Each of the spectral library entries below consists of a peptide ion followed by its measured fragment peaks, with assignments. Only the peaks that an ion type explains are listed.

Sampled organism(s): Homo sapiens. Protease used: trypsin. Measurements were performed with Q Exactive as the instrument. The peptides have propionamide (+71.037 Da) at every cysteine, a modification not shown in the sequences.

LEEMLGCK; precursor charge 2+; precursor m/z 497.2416
84.045 17 imm. E-H2O
84.081 18 imm. K-NH3
86.097 100 imm. L/I
102.055 11 imm. E
104.053 7 imm. M
130.086 12 y1-NH3
147.112 21 y1
215.139 14 a2
243.133 7 b2
378.179 7 y3
491.262 5 y4
Conf.: very high

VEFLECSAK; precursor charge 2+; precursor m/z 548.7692
72.081 89 imm. V
84.044 7 imm. E-H2O
84.081 12 imm. K-NH3
86.097 100 imm. L/I
102.055 14 imm. E
120.080 32 imm. F
129.102 19 y1-H2O
130.086 9 y1-NH3
147.112 18 y1
201.123 69 a2
229.118 38 b2
233.164 10 internal FL-CO
261.160 5 internal FL
305.181 5 y3
479.228 13 y4
608.266 16 y5
721.352 9 y6
868.419 10 y7
Conf.: very high

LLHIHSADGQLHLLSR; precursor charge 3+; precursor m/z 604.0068
84.045 20 imm. Q-NH3
86.097 100 imm. L/I
101.071 94 imm. Q
110.071 92 imm. H
175.118 19 y1
199.180 11 a2
262.151 7 y2
346.221 5 b3-H2O
364.233 50 b3
375.233 16 y3
488.316 24 y4
625.375 50 y5
923.532 14 y8
1196.630 17 y11
1315.686 21 y12-H2O
1333.693 52 y12
1446.762 7 y13
1583.833 38 y14
Conf.: very high

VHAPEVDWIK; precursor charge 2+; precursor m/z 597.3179
70.065 24 imm. P
72.081 25 imm. V
84.045 4 imm. E-H2O
84.081 10 imm. K-NH3
86.097 58 imm. L/I
102.055 5 imm. E
110.071 26 imm. H
129.102 15 y1-H2O
130.086 12 y1-NH3
147.112 23 y1
159.091 14 imm. W
181.108 7 internal HA-CO
201.122 4 internal EV-CO
209.103 22 internal HA
209.139 18 a2
227.102 6 internal PE
229.117 5 internal EV
237.134 100 b2
260.196 7 y2
290.161 5 b3-H2O
308.171 50 b3
326.170 6 internal PEV
441.196 10 internal PEVD
446.274 9 y3
561.301 4 y4
627.277 5 internal PEVDW
660.375 6 y5
740.364 9 internal PEVDWI
748.360 4 b7
886.464 14 y7
957.498 4 y8
1094.563 14 y9
Conf.: very high